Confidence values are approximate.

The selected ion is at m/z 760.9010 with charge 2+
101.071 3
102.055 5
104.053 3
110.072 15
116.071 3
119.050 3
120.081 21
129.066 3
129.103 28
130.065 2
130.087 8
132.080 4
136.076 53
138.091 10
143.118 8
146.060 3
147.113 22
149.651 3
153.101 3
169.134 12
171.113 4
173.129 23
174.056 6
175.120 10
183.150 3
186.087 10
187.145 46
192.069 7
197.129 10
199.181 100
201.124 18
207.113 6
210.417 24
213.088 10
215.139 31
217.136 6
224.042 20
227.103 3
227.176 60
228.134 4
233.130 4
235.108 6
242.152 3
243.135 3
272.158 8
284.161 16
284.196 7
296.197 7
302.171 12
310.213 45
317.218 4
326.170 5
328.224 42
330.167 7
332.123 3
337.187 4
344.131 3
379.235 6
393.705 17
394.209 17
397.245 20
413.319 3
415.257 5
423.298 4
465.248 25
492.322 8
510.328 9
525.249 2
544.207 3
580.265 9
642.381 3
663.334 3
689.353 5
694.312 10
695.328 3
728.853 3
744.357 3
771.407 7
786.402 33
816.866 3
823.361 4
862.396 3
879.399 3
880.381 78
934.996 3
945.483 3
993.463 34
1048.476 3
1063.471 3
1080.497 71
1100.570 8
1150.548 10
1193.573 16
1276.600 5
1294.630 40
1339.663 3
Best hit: LITLSIGENDAGW[+3.9949]K
Estimated confidence: 90%
Modifications: oxidation to kynurenine on W13 | Theoretical neutral mass: 1519.7882 Da | Explained intensity: 63% | Cleavages seen: 11 of 13 | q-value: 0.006 | Protein match: Uncharacterized acyl--CoA ligase YtcI (ytcI, C0SPB0) | Protein positions: 137-150 | Species: Bacillus subtilis | Measured neutral mass: 1519.787 Da | Residues whose order the peaks leave open: N9-D10
Fragment ions:
147.113  y1
337.187  y2
394.209  y3
465.248  y4
694.312  y6
823.361  y7
880.381  y8
993.463  y9
1080.497  y10
1193.573  y11
1294.630  y12
227.176  b2
328.224  b3
129.103  y1-H2O
130.087  y1-NH3
1063.471  y10-NH3
310.213  b3-H2O
423.298  b4-H2O
510.328  b5-H2O
199.181  a2
101.071  int(AG-CO)
129.066  int(AG)
143.118  int(IG-CO)
171.113  int(IG)
173.129  int(LS-CO)
187.145  int(IT-CO)
197.129  int(IT-H2O)
201.124  int(LS)
215.139  int(IT)
284.161  int(TLS-H2O)
302.171  int(TLS)
415.257  int(ITLS)
102.055  Imm-E

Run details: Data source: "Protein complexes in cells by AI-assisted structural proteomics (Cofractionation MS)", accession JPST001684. Organism of origin: Bacillus subtilis subsp. subtilis str. 168. Experimental condition: strain: 168. Proteins were cut into peptides with trypsin. Spectra were acquired on Q Exactive.